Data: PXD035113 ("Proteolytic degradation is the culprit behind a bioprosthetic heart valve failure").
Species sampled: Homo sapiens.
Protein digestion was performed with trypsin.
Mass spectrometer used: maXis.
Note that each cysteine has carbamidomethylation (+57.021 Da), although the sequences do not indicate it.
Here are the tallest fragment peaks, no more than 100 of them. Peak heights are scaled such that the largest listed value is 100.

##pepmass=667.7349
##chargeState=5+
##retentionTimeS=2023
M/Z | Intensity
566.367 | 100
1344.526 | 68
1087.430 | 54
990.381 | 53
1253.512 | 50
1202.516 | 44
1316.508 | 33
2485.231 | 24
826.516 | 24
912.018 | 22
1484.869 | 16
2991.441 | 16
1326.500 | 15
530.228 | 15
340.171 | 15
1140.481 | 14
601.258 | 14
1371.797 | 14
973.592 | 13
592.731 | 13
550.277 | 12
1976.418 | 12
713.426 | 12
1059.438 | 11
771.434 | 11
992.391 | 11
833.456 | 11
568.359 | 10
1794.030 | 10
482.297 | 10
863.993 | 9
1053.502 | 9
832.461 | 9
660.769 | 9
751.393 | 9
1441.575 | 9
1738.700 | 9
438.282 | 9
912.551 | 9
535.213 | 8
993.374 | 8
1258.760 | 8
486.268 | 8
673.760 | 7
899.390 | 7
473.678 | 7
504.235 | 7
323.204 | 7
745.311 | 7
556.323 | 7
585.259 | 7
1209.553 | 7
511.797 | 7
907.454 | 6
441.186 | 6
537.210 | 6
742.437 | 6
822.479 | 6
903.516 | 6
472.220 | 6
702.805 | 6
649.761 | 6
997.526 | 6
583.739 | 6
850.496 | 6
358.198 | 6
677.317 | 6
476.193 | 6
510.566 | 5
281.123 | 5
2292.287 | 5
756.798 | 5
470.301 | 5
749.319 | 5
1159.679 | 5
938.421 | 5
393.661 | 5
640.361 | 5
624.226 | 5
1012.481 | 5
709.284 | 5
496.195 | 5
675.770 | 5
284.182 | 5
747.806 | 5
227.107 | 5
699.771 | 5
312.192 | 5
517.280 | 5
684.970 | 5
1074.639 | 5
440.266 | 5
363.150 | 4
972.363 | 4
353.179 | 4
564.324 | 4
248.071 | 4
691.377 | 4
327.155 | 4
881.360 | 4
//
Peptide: SCDKTHTCPPCPAPELLGGPSVFLFPPKPK
Estimated confidence: very likely, 90%
Also possible: none close
Modified residues: only the fixed ones | Chemical formula: C150H232N38O42S3 | Calculated mass: 3333.6348 Da | Precursor error: +1.0 ppm | Share of listed intensity explained: 39% | Bonds covered: 13 of 29 | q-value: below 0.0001 | Precursor neutral mass: 3333.638 Da
Fragment annotation: 248.071 b2; 363.150 b9^3+; 496.195 internal-HTCP; 535.213 b9-H2O^2+; 566.367 y5; 583.739 b10-H2O^2+; 691.377 internal-PSVFLF; 713.426 y6; 742.437 y14^2+; 747.806 b13-H2O^2+; 756.798 b13^2+; 826.516 y7; 903.516 y17-NH3^2+; 912.018 y17^2+; 972.363 b8-H2O; 973.592 y8; 990.381 b8; 1059.438 a9; 1087.430 b9; 1159.679 y10; 1326.500 b11-H2O; 1344.526 b11; 1441.575 b12; 1738.700 b15